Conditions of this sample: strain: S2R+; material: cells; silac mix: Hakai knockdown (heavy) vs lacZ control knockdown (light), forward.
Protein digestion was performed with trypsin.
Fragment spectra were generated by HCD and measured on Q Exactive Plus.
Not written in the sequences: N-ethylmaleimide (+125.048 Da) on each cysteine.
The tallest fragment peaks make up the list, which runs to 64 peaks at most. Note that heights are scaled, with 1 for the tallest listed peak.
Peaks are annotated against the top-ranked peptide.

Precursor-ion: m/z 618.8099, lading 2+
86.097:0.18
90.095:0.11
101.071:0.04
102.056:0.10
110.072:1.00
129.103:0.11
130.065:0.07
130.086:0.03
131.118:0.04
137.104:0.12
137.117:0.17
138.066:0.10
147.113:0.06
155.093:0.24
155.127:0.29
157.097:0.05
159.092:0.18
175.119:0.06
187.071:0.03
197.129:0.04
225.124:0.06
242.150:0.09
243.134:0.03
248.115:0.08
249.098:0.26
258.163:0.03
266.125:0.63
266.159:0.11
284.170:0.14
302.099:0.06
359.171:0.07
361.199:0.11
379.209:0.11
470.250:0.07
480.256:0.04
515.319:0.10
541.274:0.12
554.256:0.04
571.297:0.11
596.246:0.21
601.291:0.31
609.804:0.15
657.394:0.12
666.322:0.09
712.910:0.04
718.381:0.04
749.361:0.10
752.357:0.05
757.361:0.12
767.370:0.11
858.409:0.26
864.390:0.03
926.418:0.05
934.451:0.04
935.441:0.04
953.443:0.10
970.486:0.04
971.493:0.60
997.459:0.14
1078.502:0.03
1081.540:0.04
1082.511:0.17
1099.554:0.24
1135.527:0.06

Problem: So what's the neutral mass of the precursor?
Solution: 1235.605 Da, calculated as (m/z − 1.00728) × 2.

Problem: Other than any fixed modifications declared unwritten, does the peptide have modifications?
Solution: Yes, list a heavy SILAC label on K10.

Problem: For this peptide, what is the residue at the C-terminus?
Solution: Lysine, K.

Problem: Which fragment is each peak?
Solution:
mz,ion
155.127,y1
284.170,y2
470.250,y3
571.297,y4
757.361,y6
858.409,y7
971.493,y8
1099.554,y9
266.125,b2
379.209,b3
480.256,b4
666.322,b6
767.370,b7
953.443,b8
137.117,y1-18
266.159,y2-18
1081.540,y9-18
541.274,y9-18(2+)
248.115,b2-18
249.098,b2-17
361.199,b3-18
749.361,b7-18
935.441,b8-18
609.804,parent-18(2+)
187.071,internal GE
242.150,internal QL
86.097,imm L/I
101.071,imm Q
102.056,imm E
110.072,imm H
159.092,imm W

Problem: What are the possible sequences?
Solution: HQLTGETWEK(+8) - 99%

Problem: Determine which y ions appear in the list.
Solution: y1, y2, y3, y4, y6, y7, y8 and y9.

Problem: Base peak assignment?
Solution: It is imm H at m/z 110.072: the immonium ion of histidine.